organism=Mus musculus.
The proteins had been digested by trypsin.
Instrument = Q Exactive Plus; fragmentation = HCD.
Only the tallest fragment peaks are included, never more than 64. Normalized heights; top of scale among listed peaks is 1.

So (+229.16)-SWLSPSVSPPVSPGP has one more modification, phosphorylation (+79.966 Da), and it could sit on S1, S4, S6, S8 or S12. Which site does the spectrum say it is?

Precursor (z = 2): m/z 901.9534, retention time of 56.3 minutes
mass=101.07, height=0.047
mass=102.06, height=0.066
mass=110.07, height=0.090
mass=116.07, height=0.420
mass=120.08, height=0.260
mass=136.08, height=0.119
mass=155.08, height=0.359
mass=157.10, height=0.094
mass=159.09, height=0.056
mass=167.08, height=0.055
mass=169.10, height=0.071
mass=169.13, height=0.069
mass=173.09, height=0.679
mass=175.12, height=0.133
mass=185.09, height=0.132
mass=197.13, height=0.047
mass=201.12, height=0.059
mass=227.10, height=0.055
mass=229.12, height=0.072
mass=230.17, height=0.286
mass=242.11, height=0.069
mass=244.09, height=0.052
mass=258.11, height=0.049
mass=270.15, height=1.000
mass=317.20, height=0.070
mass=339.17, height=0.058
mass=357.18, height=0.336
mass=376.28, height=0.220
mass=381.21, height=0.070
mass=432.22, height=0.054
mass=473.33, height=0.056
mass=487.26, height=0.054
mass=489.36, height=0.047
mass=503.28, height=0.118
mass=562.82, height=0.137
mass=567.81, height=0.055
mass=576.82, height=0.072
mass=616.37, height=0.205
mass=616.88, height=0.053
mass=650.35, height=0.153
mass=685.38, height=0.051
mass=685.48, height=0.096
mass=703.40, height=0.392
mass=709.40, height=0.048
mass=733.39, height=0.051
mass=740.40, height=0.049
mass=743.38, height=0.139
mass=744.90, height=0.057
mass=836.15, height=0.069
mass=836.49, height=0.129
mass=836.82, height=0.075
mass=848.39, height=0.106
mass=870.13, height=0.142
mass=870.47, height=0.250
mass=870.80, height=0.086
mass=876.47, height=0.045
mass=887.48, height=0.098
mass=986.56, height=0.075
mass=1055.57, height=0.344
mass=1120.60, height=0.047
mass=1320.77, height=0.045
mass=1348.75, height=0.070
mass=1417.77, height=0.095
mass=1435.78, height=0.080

On the basis of b6 at 887.48 and b7 at 986.56, the site that fits is S8, not S6. Supporting ion data: b4 at 703.40, b6 at 887.48 and b7 at 986.56. Fit: S8, not S4. Fits S8, not S12: y4 at 357.18 and y7 at 650.35. Position of the modification: S8. Written out: (+229.16)-SWLSPSVS(+79.97)PPVSPGP.

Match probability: 99%
Peaks accounted for: y1 116.07; y2 173.09; y3 270.15; y4 357.18; y7 650.35; b1 317.20; b2 503.28; b3 616.37; b4 703.40; b6 887.48; b7 986.56; y2-H2O 155.08; y4-H2O 339.17; b4-H2O 685.38; b8-H3PO4 1055.57; b11-H3PO4 1348.75; b12-H3PO4 1435.78; internal-SP-CO 157.10; internal-SP-H2O 167.08; internal-PV-CO 169.13; internal-SP 185.09; internal-PV 197.13; internal-LS 201.12; internal-SPG 242.11; internal-PPVS 381.21; imm(W) 159.09; intact tag 230.17